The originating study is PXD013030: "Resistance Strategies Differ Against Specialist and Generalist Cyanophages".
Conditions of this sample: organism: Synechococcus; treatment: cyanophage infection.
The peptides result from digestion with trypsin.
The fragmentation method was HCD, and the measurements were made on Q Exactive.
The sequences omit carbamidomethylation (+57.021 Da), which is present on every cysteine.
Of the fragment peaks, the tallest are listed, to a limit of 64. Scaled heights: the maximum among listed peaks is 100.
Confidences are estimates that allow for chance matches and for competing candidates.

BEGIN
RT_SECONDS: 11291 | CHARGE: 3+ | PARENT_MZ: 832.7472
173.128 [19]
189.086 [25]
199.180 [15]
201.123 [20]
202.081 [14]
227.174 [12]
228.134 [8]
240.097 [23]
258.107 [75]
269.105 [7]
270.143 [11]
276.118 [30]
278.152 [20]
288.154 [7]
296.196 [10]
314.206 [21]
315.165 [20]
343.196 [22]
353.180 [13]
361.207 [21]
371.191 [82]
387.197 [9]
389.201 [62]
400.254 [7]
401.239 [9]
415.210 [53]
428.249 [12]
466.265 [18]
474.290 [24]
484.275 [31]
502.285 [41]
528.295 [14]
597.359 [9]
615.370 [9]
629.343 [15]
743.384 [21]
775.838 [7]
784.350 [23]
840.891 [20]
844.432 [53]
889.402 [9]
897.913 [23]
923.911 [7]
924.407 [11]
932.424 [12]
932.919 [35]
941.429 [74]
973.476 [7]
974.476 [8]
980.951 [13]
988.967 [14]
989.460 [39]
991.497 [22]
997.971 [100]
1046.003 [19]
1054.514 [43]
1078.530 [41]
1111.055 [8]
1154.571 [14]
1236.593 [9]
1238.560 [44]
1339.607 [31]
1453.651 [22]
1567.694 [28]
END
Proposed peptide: TSSLIISNLNNTCSFTNTIHMK (near certain)
Elemental formula: C105H174N30O36S2
Theoretical neutral mass: 2495.2148 Da
Share of listed intensity explained: 91%
Backbone bonds with an ion: 19 of 21
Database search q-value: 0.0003
Observed mass: 2495.220 Da
Order taken from the database: T1-S2, M21-K22
Peaks accounted for: 173.13 -> internal-SL-28 | 189.09 -> b2 | 199.18 -> internal-LI-28 | 201.12 -> internal-SL | 202.08 -> internal-SN | 227.17 -> internal-LI | 228.13 -> internal-NL | 258.11 -> b3-18 | 269.11 -> internal-HM | 270.14 -> internal-SSL-18 | 276.12 -> b3 | 278.15 -> y2 | 288.15 -> internal-SSL | 296.20 -> internal-SLI-18 | 314.21 -> internal-SLI | 315.17 -> internal-ISN | 361.21 -> a4 | 371.19 -> b4-18 | 389.20 -> b4 | 401.24 -> internal-SSLI | 415.21 -> y3 | 428.25 -> internal-IISN | 474.29 -> a5 | 484.28 -> b5-18 | 502.29 -> b5 | 528.30 -> y4 | 597.36 -> b6-18 | 615.37 -> b6 | 629.34 -> y5 | 743.38 -> y6 | 775.84 -> y13-17^2+ | 784.35 -> y13^2+ | 840.89 -> y14^2+ | 844.43 -> y7 | 889.40 -> y15-17^2+ | 897.91 -> y15^2+ | 932.42 -> y16-18^2+ | 932.92 -> y16-17^2+ | 941.43 -> y16^2+ | 974.48 -> y8-17 | 988.97 -> y17-18^2+ | 989.46 -> y17-17^2+ | 991.50 -> y8 | 997.97 -> y17^2+ | 1046.00 -> y18-17^2+ | 1054.51 -> y18^2+ | 1078.53 -> y9 | 1111.06 -> y19^2+ | 1154.57 -> y20^2+ | 1238.56 -> y10 | 1339.61 -> y11 | 1453.65 -> y12 | 1567.69 -> y13